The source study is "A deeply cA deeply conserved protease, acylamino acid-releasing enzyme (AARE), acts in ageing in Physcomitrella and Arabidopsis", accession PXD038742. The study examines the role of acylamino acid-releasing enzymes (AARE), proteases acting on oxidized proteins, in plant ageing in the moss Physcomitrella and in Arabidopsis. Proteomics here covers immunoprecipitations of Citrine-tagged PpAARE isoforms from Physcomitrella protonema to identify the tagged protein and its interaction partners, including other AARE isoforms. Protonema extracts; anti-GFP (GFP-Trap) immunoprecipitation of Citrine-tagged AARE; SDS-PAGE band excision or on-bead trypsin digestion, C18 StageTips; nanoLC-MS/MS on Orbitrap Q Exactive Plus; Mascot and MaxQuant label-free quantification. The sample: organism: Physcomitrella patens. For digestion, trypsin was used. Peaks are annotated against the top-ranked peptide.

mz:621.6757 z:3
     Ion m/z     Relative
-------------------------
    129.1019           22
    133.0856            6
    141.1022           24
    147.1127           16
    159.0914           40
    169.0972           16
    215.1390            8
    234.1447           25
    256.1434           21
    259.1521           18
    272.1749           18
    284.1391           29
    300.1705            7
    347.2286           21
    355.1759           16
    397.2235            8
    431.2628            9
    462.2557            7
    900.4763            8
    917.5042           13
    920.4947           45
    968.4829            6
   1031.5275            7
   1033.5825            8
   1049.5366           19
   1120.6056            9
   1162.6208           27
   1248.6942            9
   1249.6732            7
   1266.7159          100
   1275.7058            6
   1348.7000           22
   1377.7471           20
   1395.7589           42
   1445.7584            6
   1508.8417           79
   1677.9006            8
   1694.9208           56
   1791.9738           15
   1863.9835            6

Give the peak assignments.
mz,ion
1266.7159,y12
1508.8417,y14
1694.9208,y15
1395.7589,y13
159.0914,imm. W
284.1391,int(PW)
234.1447,y2
141.1022,a2
129.1019,y1-H2O
256.1434,int(PW-CO)
347.2286,y3
1377.7471,y13-H2O
272.1749,int(WL-CO)
355.1759,b3
147.1127,y1
169.0972,b2
1791.9738,y16
1248.6942,y12-H2O
900.4763,y9
397.2235,int(PWL)
1677.9006,y15-NH3
300.1705,int(WL)
462.2557,y4

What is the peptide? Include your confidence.
APWLEPLRGPNGLDLSK - near certain, 99%

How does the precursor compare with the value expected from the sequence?
The calculated m/z is 621.6756, so the error is +0.1 ppm.

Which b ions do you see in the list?
b2 and b3.